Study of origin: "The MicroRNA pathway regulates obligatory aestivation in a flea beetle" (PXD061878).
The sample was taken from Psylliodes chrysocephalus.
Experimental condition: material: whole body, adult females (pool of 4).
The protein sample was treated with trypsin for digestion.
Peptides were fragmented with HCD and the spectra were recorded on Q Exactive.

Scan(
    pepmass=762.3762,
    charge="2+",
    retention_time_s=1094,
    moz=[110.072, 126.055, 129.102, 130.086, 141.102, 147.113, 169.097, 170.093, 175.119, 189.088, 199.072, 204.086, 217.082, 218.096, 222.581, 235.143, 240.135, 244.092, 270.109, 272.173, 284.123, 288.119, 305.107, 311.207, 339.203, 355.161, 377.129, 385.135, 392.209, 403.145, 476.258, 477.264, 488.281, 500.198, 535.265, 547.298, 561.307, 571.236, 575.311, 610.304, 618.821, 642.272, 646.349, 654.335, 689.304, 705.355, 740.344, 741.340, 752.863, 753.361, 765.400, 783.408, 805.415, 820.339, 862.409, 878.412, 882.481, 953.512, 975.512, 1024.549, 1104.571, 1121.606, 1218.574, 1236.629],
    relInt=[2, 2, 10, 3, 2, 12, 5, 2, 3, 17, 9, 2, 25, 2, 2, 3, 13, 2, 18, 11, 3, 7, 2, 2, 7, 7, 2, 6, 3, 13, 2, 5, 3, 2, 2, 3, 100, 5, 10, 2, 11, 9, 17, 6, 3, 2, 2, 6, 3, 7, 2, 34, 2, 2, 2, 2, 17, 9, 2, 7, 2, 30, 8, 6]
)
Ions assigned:
m/z 561.307: y12++
m/z 783.408: y8
m/z 1121.606: y12
m/z 217.082: b2
m/z 270.109: b3-H2O
m/z 646.349: y7
m/z 882.481: y9
m/z 189.088: a2
m/z 403.145: b4
m/z 240.135: int PAA
m/z 147.113: y1
m/z 618.821: y13++
m/z 575.311: y6
m/z 129.102: y1-H2O
m/z 953.512: y10
m/z 199.072: b2-H2O
m/z 642.272: b7
m/z 339.203: int PAAV
m/z 1024.549: y11
m/z 753.361: precursor-H2O++
m/z 288.119: b3
m/z 355.161: int ADPA
m/z 385.135: b4-H2O
m/z 654.335: y14++
m/z 741.340: b8
m/z 1236.629: y13
m/z 169.097: int PA
m/z 571.236: b6
m/z 477.264: y10++
m/z 547.298: int PAAVHA
m/z 130.086: y1-NH3
m/z 488.281: y5
m/z 284.123: int ADP
m/z 392.209: y8++
m/z 500.198: b5
m/z 765.400: y8-H2O
m/z 476.258: int PAAVH
m/z 1104.571: y12-NH3
m/z 110.072: H immonium
m/z 610.304: y13-NH3++
m/z 141.102: int PA-CO
Assignment: DTADPAAVHASGNGLK (near certain)
Mods: none
Formula: C63H102N20O24
Calculated mass: 1522.7376 Da
Mass error: +0.2 ppm
Backbone bonds with an ion: 11 of 15
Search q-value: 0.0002
Protein match: Filamin (PSYICH_LOCUS4462, A0A9P0GBA2)
Species: Psylliodes chrysocephalus